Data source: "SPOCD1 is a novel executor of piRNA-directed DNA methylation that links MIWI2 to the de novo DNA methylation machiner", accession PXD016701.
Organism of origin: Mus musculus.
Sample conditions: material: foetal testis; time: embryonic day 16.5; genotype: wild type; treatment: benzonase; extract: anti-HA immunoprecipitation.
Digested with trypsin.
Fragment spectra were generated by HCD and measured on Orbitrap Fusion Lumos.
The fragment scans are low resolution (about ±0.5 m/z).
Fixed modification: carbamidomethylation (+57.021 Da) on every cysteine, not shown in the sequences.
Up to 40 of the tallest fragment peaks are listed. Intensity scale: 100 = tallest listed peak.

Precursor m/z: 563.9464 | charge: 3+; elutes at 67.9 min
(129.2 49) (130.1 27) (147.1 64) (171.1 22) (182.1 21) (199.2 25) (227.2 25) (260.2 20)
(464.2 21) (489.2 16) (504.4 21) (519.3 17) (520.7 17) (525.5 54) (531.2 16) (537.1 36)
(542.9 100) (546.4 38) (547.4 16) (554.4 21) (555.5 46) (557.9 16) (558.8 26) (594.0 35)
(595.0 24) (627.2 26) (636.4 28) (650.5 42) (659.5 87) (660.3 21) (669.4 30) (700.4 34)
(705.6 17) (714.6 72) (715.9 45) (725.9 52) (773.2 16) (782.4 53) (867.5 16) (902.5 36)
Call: DM[+15.9949]QLHREDFEIIK [almost certain]
Modified residues: oxidation on M2
Molecular formula: C73H116N20O24S
Calculated mass: 1688.8192 Da
Error: -1.1 ppm
Bond coverage: 8 of 12
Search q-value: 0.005
Protein: Serine/threonine-protein kinase MRCK beta (Cdc42bpb, Q7TT50)
Neutral mass: 1688.817 Da
Assignments: [(659.5, "b10^2"), (714.6, "y11^2"), (147.1, "y1"), (525.5, "y8^2"), (129.2, "y1-18"), (715.9, "b11^2"), (650.5, "y10^2"), (594.0, "y9^2"), (504.4, "b4"), (464.2, "b7^2"), (260.2, "y2"), (705.6, "y11-18^2"), (557.9, "parent-18^3")]